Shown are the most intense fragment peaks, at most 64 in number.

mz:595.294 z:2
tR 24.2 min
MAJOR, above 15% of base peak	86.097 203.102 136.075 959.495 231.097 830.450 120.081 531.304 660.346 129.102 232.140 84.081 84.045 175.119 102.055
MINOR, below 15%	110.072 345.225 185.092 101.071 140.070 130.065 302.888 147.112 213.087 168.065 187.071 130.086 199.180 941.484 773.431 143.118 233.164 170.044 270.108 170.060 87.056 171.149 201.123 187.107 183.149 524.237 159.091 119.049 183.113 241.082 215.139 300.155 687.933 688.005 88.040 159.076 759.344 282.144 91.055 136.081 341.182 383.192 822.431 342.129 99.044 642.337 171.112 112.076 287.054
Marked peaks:
ion	m/z
y1 +R	175.119
y2 +G	232.140
y3 +I	345.225
y4 +W	531.304
y5 +E	660.346
y6 +L	773.431
y7 +G	830.450
y8 +Q(deam)	959.495
b2 +TE	231.097
y5-18	642.337
y8-18	941.484
b2-18	213.087
b3-18	342.129
a2	203.102
int GL-28	143.118
int Q(deam)G-28	159.076
int GL	171.112
int Q(deam)G	187.071
int Q(deam)GL	300.155
imm E-18	84.045
imm L/I	86.097
imm E	102.055
imm W	159.091
Peptide matches:
- TEQ(deam)GLEWIGR (prob. 0.99)
Monoisotopic mass: 1188.5775 Da
Explained intensity: 57%
Bonds covered: 8 of 9
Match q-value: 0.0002

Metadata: The analysed material came from Mus musculus. Experimental condition: treatment: IgG control pull-down. Proteins were proteolysed with trypsin. The spectra come from Q Exactive, and fragmentation was by HCD.